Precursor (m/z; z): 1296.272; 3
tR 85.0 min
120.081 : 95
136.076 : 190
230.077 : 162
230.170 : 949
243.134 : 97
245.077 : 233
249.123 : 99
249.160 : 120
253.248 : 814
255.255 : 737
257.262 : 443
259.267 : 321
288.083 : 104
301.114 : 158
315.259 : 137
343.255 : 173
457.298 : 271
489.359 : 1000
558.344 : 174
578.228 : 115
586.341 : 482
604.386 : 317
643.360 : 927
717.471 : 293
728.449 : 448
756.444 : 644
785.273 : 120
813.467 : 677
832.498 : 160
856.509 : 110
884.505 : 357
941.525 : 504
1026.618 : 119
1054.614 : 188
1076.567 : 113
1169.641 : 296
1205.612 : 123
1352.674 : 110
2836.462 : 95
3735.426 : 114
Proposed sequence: (+229.16)-LNEGIGAGLDEEDDGDANDYIEFEDEDIDK(+229.16)I 99%
Modified residues: a TMT 6/10/11-plex tag on the N-terminus and a TMT 6/10/11-plex tag on K30
Backbone bonds with an ion: 17 of 30
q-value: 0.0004
Protein's organism: Pisum sativum
Observed mass: 3885.794 Da
Ion assignments:
- y2, 489.359
- cleaved tag, 230.170
- b4, 643.360
- b6, 813.467
- b5, 756.444
- b8, 941.525
- b3, 586.341
- a5, 728.449
- b7, 884.505
- y3, 604.386
- b10, 1169.641
- y4, 717.471
- b2, 457.298
- int. DE, 245.077
- imm(Y), 136.076
- b9, 1054.614
- a3, 558.344
- b1, 343.255
- int. ND, 230.077
- y5, 832.498
- int. NEG, 301.114
- a1, 315.259
- y8, 1205.612
- a9, 1026.618
- y7, 1076.567
- a7, 856.509
- y9, 1352.674
- int. DDG, 288.083
- int. IE, 243.134
- imm(F), 120.081

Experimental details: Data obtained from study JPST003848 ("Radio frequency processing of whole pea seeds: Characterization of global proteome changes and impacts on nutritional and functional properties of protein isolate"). The sample was sourced from Lathyrus oleraceus subsp. oleraceus. Experimental condition: material: seed protein isolate. The digestion used trypsin. Measured on Q Exactive.